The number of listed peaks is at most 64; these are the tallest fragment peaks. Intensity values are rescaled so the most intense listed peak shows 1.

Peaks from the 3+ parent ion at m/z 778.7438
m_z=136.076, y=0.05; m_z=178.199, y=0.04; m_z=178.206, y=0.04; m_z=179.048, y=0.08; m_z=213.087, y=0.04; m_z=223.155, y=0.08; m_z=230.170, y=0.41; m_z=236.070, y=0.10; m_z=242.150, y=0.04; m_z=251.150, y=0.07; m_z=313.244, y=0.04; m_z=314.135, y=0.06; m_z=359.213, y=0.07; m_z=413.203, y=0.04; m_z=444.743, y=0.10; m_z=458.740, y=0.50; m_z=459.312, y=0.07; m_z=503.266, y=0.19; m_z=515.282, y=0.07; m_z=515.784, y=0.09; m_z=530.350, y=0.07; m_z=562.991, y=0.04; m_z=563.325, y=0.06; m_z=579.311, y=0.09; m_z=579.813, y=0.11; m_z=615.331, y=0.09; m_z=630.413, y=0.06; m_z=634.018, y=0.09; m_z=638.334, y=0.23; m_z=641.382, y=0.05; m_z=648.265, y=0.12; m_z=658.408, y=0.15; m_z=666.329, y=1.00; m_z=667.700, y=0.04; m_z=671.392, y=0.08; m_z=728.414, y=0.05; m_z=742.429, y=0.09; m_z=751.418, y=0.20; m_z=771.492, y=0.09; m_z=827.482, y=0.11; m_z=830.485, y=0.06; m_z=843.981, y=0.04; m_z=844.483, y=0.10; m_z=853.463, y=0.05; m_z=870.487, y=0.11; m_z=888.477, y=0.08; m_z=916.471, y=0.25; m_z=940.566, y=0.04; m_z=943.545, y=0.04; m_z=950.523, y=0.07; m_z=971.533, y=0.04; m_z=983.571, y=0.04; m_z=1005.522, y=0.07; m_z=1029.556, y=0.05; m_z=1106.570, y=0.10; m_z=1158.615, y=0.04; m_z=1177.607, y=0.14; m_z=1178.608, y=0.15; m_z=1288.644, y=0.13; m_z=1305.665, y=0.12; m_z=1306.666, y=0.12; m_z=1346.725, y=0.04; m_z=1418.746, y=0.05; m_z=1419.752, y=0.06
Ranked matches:
  [+229.1629]-ESGYLHIQATK[+229.1629]PDTVGC[+57.0215]	99%
PTMs: a TMT 6/10/11-plex tag on the N-terminus, a TMT 6/10/11-plex tag on K11 and carbamidomethylation on C17 | Chemical formula: C96[13C]8H166N24[15N]2O32S | Precursor error: +0.2 ppm | Matched intensity: 74% | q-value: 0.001 | Organism: Mus musculus | Neutral mass: 2333.210 Da | Peptide ends: one end was not made by the enzyme | Stretches of unproven order: S2-G3, L5-H6, P12-V15
Fragment ions: b4 = 666.329 | b6++ = 458.740 | intact tag = 230.170 | b6 = 916.471 | a4 = 638.334 | b3 = 503.266 | y9 13C = 1178.608 | QATK[+229.1629] internal = 658.408 | y9 = 1177.607 | y10-NH3 = 1288.644 | y10 13C = 1306.666 | y6 = 648.265 | y10 = 1305.665 | b8++ 13C = 579.813 | y8 = 1106.570 | y2 = 236.070 | b8++ = 579.311 | b7++ 13C = 515.784 | y1 = 179.048 | a6 = 888.477 | TK[+229.1629]PD internal = 671.392 | LH-CO internal = 223.155 | ATK[+229.1629] internal = 530.350 | b1 = 359.213 | TK[+229.1629] internal = 459.312 | b7++ = 515.282 | y7 = 1005.522 | LH internal = 251.150 | PDT internal = 314.135 | y11 13C = 1419.752 | imm. Y = 136.076 | b7 = 1029.556 | y11 = 1418.746 | b11++ = 843.981 | IQ internal = 242.150 | PD internal = 213.087 | PDTV internal = 413.203

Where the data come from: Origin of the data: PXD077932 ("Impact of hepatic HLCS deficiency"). The sample material stems from Mus musculus. Experimental condition: run type: fraction series; material: liver; genotype: Hlcs floxed; time: 24 h fasted; tmt mix: eGFP-injected control and iCre-injected Hlcs liver knockout; fraction: 2. Protein cleavage by trypsin. Mass spectrometer Orbitrap Fusion Lumos, fragmentation HCD.